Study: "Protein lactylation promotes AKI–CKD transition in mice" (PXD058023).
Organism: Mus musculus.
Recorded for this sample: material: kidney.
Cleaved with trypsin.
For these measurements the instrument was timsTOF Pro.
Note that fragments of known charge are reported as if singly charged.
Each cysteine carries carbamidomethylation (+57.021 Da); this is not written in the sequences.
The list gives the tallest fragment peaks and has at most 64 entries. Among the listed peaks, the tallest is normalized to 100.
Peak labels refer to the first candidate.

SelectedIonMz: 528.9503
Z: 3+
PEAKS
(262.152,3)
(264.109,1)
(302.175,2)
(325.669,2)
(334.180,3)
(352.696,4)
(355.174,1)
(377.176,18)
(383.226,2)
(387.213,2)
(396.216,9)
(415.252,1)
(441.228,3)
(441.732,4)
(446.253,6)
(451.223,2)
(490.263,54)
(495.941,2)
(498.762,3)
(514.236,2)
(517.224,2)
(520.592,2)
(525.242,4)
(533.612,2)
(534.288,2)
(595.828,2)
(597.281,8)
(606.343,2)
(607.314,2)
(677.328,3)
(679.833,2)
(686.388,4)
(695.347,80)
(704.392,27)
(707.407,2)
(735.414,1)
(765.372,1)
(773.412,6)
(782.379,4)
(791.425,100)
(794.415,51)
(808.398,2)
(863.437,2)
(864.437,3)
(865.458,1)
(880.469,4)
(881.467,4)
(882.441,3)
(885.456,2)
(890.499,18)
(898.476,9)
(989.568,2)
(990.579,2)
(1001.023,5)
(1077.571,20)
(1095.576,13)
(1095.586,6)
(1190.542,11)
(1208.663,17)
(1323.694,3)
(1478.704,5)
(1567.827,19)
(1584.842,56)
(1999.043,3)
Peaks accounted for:
y2 +SR 262.152
y3 +D 377.176
y4 +I 490.263
y5 +K(hib) 704.392
y5++ 352.696
y6 +S 791.425
y6++ 396.216
y7 +V 890.499
y8 +V 989.568
b5 525.242
b7 +AV 695.347
b8 +V 794.415
b9++ +S 441.228
b10 +K(hib) 1095.576
b11 +I 1208.663
b12 +D 1323.694
y5-H2O 686.388
y6-H2O 773.412
y6-H2O++ 387.213
b7-H2O 677.328
b9-H2O 863.437
b10-H2O 1077.571
b11-H2O++ 595.828
p 1584.842
internal SK(hib)I 415.252
b9++ M+1 441.732
Peptide candidates: {"STHQAAVVSK(hib)IDSR": 0.90}
Explained intensity: 79%
Precursor neutral mass: 1583.829 Da
Order not shown by the fragments: S1-A5, S13-R14